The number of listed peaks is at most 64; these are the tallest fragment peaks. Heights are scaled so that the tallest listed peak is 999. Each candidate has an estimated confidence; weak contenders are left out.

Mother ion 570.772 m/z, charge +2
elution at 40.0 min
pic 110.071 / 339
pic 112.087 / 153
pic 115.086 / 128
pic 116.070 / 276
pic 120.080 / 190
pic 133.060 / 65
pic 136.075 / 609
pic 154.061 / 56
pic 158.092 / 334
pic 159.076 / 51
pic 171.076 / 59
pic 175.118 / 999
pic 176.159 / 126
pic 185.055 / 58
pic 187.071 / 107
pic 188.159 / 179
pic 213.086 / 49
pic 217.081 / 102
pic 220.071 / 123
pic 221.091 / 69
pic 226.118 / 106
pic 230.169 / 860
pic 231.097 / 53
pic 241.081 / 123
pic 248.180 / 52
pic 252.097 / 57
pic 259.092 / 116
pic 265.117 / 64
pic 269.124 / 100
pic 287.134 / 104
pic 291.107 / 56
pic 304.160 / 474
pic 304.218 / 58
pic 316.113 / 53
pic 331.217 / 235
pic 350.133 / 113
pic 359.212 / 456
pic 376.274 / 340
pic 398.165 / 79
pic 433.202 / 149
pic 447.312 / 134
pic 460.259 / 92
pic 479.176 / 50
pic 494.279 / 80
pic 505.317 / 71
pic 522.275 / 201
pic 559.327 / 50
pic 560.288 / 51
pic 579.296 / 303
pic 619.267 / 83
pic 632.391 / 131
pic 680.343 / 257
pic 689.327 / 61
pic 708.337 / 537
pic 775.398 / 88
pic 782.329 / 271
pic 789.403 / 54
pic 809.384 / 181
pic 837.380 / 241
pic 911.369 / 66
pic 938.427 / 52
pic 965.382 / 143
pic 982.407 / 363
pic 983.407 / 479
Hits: {"(tmt)-EYGEEER": 0.99}
Modifications: a TMT 6/10/11-plex tag on the N-terminus; Cleavages seen: 6 of 6; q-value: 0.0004; Protein match: DnaJ homolog subfamily C member 25 (DNAJC25, Q9H1X3); Position in protein: 276-282; Protein's organism: Homo sapiens; Stretches of unproven order: none
Peak annotations: 112.087 = Imm-R-17; 136.075 = Imm-Y; 158.092 = y_1-17; 159.076 = internal GE-28; 175.118 = y_1; 187.071 = internal GE; 221.091 = internal YG; 230.169 = cleaved tag; 231.097 = internal EE-28; 241.081 = internal EE-18; 259.092 = internal EE; 287.134 = y_2-17; 304.160 = y_2; 316.113 = internal GEE; 331.217 = a_1; 350.133 = internal YGE; 359.212 = b_1; 433.202 = y_3; 479.176 = internal YGEE; 494.279 = a_2; 522.275 = b_2; 579.296 = b_3; 619.267 = y_5; 680.343 = a_4; 708.337 = b_4; 782.329 = y_6; 809.384 = a_5; 837.380 = b_5

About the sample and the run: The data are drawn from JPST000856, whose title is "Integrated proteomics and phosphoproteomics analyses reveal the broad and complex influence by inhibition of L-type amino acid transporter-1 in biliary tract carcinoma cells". Taxon: Homo sapiens. Digestion enzyme: trypsin. For these measurements the instrument was Q Exactive.